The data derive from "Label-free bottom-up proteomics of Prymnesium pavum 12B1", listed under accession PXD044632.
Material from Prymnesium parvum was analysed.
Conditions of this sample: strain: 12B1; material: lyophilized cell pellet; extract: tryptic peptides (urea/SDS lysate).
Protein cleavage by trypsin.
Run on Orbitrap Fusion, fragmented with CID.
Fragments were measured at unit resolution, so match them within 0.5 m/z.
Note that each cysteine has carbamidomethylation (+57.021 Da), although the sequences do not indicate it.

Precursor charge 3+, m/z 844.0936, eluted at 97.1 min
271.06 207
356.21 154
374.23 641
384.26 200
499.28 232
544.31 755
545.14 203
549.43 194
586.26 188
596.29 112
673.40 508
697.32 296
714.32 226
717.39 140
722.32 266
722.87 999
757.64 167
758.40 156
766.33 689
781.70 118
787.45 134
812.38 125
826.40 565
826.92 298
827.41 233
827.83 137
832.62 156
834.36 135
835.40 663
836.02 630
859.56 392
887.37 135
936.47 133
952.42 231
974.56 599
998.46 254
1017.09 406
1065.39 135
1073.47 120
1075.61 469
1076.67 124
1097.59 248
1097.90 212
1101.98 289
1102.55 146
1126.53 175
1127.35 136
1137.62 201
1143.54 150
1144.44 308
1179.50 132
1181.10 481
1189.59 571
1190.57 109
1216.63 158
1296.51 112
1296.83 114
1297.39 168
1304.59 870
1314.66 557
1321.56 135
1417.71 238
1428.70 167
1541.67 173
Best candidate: VASAGLEESEDQILKDQMLQVAR
Estimated confidence: 0.99
Chemical formula: C106H180N30O39S | Precursor mass error: -6.1 ppm | Explained intensity: 18% | Cleavages seen: 10 of 22 | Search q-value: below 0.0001 | Protein: ubiquitinyl hydrolase 1 (AB1Y20_007714, A0AB34IVU8) | Organism: Prymnesium parvum | Order taken from the database: V1-A2, S3-A4, S9-Q12, I13-Q17, L19-V21, A22-R23
Ion assignments:
826.40,b9-H2O
1314.66,y11
1101.98,y19^2
722.32,y12^2 or b14^2
499.28,b6
952.42,y16^2
586.26,y5
1216.63,b12
1143.54,b21^2
717.39,y6
834.36,b16-H2O^2
887.37,y15^2
787.45,y21^3
1073.47,y18^2